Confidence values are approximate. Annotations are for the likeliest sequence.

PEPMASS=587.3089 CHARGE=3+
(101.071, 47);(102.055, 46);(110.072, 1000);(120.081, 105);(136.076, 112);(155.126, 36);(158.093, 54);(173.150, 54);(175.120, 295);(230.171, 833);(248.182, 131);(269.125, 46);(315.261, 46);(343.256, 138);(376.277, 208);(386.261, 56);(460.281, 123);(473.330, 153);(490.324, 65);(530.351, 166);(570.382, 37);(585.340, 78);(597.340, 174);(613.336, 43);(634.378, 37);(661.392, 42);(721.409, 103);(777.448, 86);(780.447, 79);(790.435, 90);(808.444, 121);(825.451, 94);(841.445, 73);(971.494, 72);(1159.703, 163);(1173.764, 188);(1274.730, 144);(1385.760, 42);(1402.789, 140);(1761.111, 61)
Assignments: 376.277 -> y1 +K[+229.1629], 473.330 -> y2 +P, 530.351 -> y3 +G, 661.392 -> y4 +M, 790.435 -> y5 +E, 613.336 -> b3 +[+229.1629]-M[+15.9949]VH, 841.445 -> b5 +ID, 777.448 -> b5-CH4SO, 585.340 -> a3, 102.055 -> imm E, 110.072 -> imm H, 230.171 -> tag ion
Ranked matches:
1. [+229.1629]-M[+15.9949]VHIDEEMGPK[+229.1629], 75%
2. [+229.1629]-MVHIDEEM[+15.9949]GPK[+229.1629], 15%
3. [+229.1629]-MVH[+15.9949]IDEEMGPK[+229.1629], 5%
Same sequence; the site is what is uncertain.
Observed mass: 1758.905 Da

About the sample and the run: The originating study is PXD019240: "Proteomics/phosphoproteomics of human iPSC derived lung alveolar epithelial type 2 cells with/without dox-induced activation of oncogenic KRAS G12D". The sample was taken from Homo sapiens. Recorded for this sample: strain: iPSC line with NKX2-1 GFP and SFTPC tdTomato reporters; material: iPSC-derived alveolar epithelial type 2 cells; genotype: doxycycline-inducible KRAS G12D in AAVS1; extract: whole proteome; tmt mix: doxycycline vs vehicle. Proteins were digested with trypsin. The instrument was Q Exactive HF-X. Fragment peaks have been charge-reduced to 1+ wherever their charge could be determined.